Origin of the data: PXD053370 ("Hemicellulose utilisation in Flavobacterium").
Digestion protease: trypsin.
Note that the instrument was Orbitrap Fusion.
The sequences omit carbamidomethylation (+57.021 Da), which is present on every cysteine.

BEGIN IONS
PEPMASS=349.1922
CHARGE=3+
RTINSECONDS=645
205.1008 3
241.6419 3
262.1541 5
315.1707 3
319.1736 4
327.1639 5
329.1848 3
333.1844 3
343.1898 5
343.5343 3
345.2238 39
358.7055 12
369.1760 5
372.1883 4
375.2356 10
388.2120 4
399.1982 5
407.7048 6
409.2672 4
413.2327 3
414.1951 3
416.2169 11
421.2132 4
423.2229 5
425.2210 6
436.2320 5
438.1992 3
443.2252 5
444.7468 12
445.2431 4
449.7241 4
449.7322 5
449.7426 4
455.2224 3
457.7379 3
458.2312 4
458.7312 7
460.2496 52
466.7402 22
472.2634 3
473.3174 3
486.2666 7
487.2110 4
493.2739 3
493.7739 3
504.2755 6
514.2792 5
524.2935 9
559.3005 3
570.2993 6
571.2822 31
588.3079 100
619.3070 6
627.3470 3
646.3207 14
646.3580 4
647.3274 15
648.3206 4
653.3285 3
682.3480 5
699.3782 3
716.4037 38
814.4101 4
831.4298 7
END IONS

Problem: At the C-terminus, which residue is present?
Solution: Arginine, written R.

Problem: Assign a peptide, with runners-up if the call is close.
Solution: ITDKQDGIR
Conf.: 99%

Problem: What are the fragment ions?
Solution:
343.1898: p-H2O 3+
345.2238: y(3)
358.7055: y(6) 2+
372.1883: int. DKQ
407.7048: y(7)-NH3 2+
414.1951: int. QDGI
416.2169: y(7) 2+
436.2320: b(8) 2+
443.2252: y(4)-NH3
457.7379: y(8)-H2O 2+
458.2312: y(8)-NH3 2+
460.2496: y(4)
466.7402: y(8) 2+
487.2110: int. DKQD
570.2993: y(5)-H2O
571.2822: y(5)-NH3
588.3079: y(5)
699.3782: y(6)-NH3
716.4037: y(6)
814.4101: y(7)-NH3
831.4298: y(7)

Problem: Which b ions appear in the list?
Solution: b8.

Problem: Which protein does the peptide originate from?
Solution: Periplasmic chaperone PpiD (NU08_1019, A0A444W388, Flavobacterium anhuiense), residues 445 to 453; the same sequence is also encoded elsewhere (other genes: 1).

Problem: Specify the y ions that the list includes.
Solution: y3, y4, y5, y6, y7 and y8.

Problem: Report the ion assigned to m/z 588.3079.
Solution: The identity of the m/z 588.3079 peak is y(5): the last 5 residues (QDGIR), charge 1+.